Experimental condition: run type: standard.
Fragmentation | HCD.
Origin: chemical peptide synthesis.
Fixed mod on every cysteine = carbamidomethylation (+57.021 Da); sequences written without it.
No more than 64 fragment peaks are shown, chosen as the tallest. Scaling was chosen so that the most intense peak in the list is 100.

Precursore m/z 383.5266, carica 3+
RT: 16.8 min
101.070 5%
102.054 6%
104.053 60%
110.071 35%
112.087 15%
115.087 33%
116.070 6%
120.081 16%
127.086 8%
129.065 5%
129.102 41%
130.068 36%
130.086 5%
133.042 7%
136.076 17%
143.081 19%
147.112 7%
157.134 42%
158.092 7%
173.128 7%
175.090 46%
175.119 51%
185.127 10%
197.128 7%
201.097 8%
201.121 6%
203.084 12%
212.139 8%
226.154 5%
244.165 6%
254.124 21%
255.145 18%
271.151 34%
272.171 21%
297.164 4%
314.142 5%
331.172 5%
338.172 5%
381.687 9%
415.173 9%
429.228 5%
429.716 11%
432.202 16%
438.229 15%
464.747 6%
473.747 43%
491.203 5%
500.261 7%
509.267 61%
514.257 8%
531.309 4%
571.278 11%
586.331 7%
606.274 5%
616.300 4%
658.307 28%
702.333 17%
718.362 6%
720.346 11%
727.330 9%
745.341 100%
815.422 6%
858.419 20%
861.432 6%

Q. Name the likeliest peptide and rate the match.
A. MAALSSRCPR
Chance of being right: 0.99
Other contenders: n/a

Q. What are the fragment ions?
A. y_1 175.119, y_2 272.171, y_3 432.202, y_5^2+ 338.172, y_6^2+ 381.687, y_7^2+ 438.229, y_8^2+ 473.747, y_9^2+ 509.267, b_2 203.084, y_1-17 158.092, y_2-17 255.145, y_3-17 415.173, y_4-17 571.278, y_5-17 658.307, y_6-17 745.341, y_7-17 858.419, y_7-18^2+ 429.228, y_7-17^2+ 429.716, y_8-18^2+ 464.747, y_9-18^2+ 500.261, a_2 175.090, int(AA-28) 115.087, int(AA) 143.081, int(AL-28) 157.134, int(AL) 185.127, int(SSR) 331.172, int(SSRC) 491.203, imm M 104.053, imm R-17 112.087, imm C(cam) 133.042

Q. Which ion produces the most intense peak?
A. Peak m/z 745.341 -> y_6-17: the last 6 residues (SSRCPR), charge 1+ after loss of ammonia.

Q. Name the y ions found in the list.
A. y1, y2, y3, y5, y6, y7, y8 and y9.